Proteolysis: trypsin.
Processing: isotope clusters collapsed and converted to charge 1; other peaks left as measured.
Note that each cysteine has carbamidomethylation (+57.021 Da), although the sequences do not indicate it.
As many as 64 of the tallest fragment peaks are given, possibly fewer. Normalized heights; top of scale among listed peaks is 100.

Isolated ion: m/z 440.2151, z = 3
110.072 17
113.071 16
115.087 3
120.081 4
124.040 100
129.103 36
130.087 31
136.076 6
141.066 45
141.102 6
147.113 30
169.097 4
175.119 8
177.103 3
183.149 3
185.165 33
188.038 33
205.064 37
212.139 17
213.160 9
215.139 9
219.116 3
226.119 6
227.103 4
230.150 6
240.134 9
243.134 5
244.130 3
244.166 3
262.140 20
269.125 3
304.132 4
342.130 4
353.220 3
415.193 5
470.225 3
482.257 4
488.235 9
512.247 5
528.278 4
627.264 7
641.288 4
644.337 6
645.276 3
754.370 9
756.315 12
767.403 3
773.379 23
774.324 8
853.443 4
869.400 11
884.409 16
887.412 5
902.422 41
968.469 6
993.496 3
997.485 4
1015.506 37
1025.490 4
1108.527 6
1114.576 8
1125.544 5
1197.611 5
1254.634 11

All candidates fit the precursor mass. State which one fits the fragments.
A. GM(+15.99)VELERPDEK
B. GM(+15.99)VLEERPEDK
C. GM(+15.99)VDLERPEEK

Select B (GM(+15.99)VLEERPEDK). Tally of matched b and y ions: 8 for A, 10 for B and 5 for C.

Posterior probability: 0.99
Peak assignments:
  141.066 b2-CH4SO
  902.422 y7
  1015.506 y8
  205.064 b2
  129.103 y1-H2O
  130.087 y1-NH3
  147.113 y1
  773.379 y6
  262.140 y2
  884.409 y7-H2O
  240.134 b3-CH4SO
  488.235 y4
  1114.576 y9
  1108.527 b10-CH4SO
  644.337 y5
  512.247 int(EERP)
  1197.611 y10-CH4SO
  415.193 int(EER)
  528.278 int(LEER)
  342.130 int(PED)
  304.132 b3
  244.130 y2-H2O
  767.403 b7-CH4SO
  993.496 b9-CH4SO
  353.220 b4-CH4SO
  470.225 y4-H2O